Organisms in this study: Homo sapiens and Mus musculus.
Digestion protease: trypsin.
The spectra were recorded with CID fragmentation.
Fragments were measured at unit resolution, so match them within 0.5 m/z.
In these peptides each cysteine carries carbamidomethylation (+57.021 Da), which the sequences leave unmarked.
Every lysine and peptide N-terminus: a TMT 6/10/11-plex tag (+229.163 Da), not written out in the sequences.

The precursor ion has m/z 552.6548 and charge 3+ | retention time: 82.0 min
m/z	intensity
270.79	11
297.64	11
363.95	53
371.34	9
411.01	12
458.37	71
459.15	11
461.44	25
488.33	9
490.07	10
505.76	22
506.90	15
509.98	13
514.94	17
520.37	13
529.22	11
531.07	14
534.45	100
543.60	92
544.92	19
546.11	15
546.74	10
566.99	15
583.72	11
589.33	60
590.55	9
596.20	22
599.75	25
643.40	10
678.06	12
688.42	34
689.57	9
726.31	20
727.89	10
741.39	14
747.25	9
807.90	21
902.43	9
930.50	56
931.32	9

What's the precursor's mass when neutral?
First m/z − 1.00728, then × 3: 1654.943 Da.

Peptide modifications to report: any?
No.

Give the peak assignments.
371.34 (y3), 458.37 (y4), 726.31 (y6), 363.95 (y6(2+)), 583.72 (y10(2+)), 688.42 (b4), 930.50 (b6), 599.75 (b8(2+)), 643.40 (b9(2+)), 741.39 (b11(2+)), 534.45 (b7(2+) or y9(2+)), 589.33 (b3 or y5), 546.74 (precursor-18(3+)), 689.57 (b4+i), 931.32 (b6+i)

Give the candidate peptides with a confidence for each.
LFVVLEHMSPVR [0.99]

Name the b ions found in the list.
b4, b6, b8, b9 and b11.

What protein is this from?
WD repeat-containing protein WRAP73 (Wrap73, Q9JM98, Mus musculus), residues 366 to 377.

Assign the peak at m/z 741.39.
It is b11(2+) at m/z 741.39: the first 11 residues (LFVVLEHMSPV), charge 2+.